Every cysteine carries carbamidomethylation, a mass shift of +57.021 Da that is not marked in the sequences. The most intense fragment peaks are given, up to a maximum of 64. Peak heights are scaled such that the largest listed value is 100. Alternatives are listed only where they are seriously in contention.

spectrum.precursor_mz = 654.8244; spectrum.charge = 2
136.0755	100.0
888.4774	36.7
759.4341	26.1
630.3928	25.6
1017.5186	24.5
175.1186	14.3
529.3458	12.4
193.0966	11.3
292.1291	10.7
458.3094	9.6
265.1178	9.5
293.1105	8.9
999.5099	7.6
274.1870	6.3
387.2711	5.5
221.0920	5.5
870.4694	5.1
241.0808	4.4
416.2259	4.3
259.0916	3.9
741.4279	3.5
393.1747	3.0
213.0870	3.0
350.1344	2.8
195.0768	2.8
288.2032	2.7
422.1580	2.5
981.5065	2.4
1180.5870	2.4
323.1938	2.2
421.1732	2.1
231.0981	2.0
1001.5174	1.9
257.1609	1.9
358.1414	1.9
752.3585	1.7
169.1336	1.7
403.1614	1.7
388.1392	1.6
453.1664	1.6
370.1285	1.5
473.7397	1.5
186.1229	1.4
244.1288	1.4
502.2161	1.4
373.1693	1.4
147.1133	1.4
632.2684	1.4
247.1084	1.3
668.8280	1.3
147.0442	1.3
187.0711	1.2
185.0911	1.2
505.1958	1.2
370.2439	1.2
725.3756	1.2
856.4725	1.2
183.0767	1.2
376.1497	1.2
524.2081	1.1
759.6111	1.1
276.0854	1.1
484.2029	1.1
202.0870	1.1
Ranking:
1. AGYEEETAAIVR (99%)
Share of listed intensity explained: 87%
Backbone bonds with an ion: 10 of 11
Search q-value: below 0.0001
Observed mass: 1307.634 Da
Order not shown by the fragments: A1-G2
Assignments:
136.0755	100.0 <imm(Y)>
888.4774	36.7 <y8>
759.4341	26.1 <y7>
630.3928	25.6 <y6>
1017.5186	24.5 <y9>
175.1186	14.3 <y1>
529.3458	12.4 <y5>
193.0966	11.3 <internal-GY-CO>
292.1291	10.7 <b3>
458.3094	9.6 <y4>
265.1178	9.5 <internal-YE-CO>
293.1105	8.9 <internal-YE>
999.5099	7.6 <y9-H2O>
274.1870	6.3 <y2>
387.2711	5.5 <y3>
221.0920	5.5 <internal-GY>
870.4694	5.1 <y8-H2O>
241.0808	4.4 <internal-EE-H2O>
416.2259	4.3 <?>
259.0916	3.9 <internal-EE>
741.4279	3.5 <y7-H2O>
393.1747	3.0 <a4>
213.0870	3.0 <internal-ET-H2O>
350.1344	2.8 <internal-GYE>
195.0768	2.8 <?>
288.2032	2.7 <?>
422.1580	2.5 <internal-YEE>
981.5065	2.4 <?>
1180.5870	2.4 <y10>
323.1938	2.2 <?>
421.1732	2.1 <b4>
231.0981	2.0 <internal-ET>
1001.5174	1.9 <?>
257.1609	1.9 <y2-NH3>
358.1414	1.9 <?>
752.3585	1.7 <?>
169.1336	1.7 <?>
403.1614	1.7 <b4-H2O>
388.1392	1.6 <?>
453.1664	1.6 <?>
370.1285	1.5 <?>
473.7397	1.5 <?>
186.1229	1.4 <?>
244.1288	1.4 <internal-TAA>
502.2161	1.4 <?>
373.1693	1.4 <internal-ETAA>
147.1133	1.4 <?>
632.2684	1.4 <?>
247.1084	1.3 <?>
668.8280	1.3 <?>
147.0442	1.3 <?>
187.0711	1.2 <?>
185.0911	1.2 <?>
505.1958	1.2 <?>
370.2439	1.2 <y3-NH3>
725.3756	1.2 <?>
856.4725	1.2 <?>
183.0767	1.2 <?>
376.1497	1.2 <?>
524.2081	1.1 <?>
759.6111	1.1 <?>
276.0854	1.1 <?>
484.2029	1.1 <?>
202.0870	1.1 <?>

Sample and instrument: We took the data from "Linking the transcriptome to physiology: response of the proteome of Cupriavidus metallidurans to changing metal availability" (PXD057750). Organism(s): Cupriavidus metallidurans CH34. Sample conditions: medium: Tris-buffered mineral salt medium with sodium gluconate. Protein cleavage by trypsin. Measured on Orbitrap Exploris 480 (HCD).